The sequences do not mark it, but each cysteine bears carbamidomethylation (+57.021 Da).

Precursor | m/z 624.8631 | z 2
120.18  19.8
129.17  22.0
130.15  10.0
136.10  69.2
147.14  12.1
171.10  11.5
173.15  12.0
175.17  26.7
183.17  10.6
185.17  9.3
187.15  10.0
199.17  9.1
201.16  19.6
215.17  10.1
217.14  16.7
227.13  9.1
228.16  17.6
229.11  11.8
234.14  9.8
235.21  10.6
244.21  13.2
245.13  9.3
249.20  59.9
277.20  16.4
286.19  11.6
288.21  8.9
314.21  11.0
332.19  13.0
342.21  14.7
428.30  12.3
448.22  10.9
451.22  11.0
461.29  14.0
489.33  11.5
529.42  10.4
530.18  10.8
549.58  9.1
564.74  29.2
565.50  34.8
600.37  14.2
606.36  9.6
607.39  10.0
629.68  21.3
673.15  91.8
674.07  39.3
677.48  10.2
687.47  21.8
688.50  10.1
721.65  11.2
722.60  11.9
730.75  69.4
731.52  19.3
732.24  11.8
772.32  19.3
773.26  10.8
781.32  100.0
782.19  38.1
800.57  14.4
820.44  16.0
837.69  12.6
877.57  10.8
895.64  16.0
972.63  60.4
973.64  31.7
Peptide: YLGDLSGGLILK
Match probability: 0.90
Molecular formula: C58H97N13O17; Bonds covered: 5 of 11; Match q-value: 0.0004; Protein: heme oxygenase (biliverdin-producing) (A0A913XLP4); Stretches of unproven order: Y1-L2, G3-D4, G7-L11
Identified fragments:
120.18  19.8 ?
129.17  22.0 y1-H2O
130.15  10.0 ?
136.10  69.2 ?
147.14  12.1 y1
171.10  11.5 ?
173.15  12.0 ?
175.17  26.7 ?
183.17  10.6 ?
185.17  9.3 ?
187.15  10.0 ?
199.17  9.1 ?
201.16  19.6 ?
215.17  10.1 ?
217.14  16.7 ?
227.13  9.1 ?
228.16  17.6 ?
229.11  11.8 ?
234.14  9.8 ?
235.21  10.6 ?
244.21  13.2 ?
245.13  9.3 ?
249.20  59.9 a2
277.20  16.4 b2
286.19  11.6 ?
288.21  8.9 ?
314.21  11.0 ?
332.19  13.0 ?
342.21  14.7 ?
428.30  12.3 ?
448.22  10.9 ?
451.22  11.0 ?
461.29  14.0 ?
489.33  11.5 ?
529.42  10.4 ?
530.18  10.8 ?
549.58  9.1 ?
564.74  29.2 ?
565.50  34.8 ?
600.37  14.2 y6
606.36  9.6 ?
607.39  10.0 ?
629.68  21.3 ?
673.15  91.8 ?
674.07  39.3 ?
677.48  10.2 ?
687.47  21.8 y7
688.50  10.1 y7 isotope
721.65  11.2 ?
722.60  11.9 ?
730.75  69.4 ?
731.52  19.3 ?
732.24  11.8 ?
772.32  19.3 ?
773.26  10.8 ?
781.32  100.0 ?
782.19  38.1 ?
800.57  14.4 y8
820.44  16.0 ?
837.69  12.6 ?
877.57  10.8 ?
895.64  16.0 ?
972.63  60.4 y10
973.64  31.7 y10 isotope

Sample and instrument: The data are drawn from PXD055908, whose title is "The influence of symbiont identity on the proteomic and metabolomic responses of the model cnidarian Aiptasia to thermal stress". Sampled organism(s): Exaiptasia diaphana. Proteolysis: trypsin. Acquired on Orbitrap Fusion Lumos with HCD. Low-resolution MS/MS; allow 0.5 m/z on fragment masses.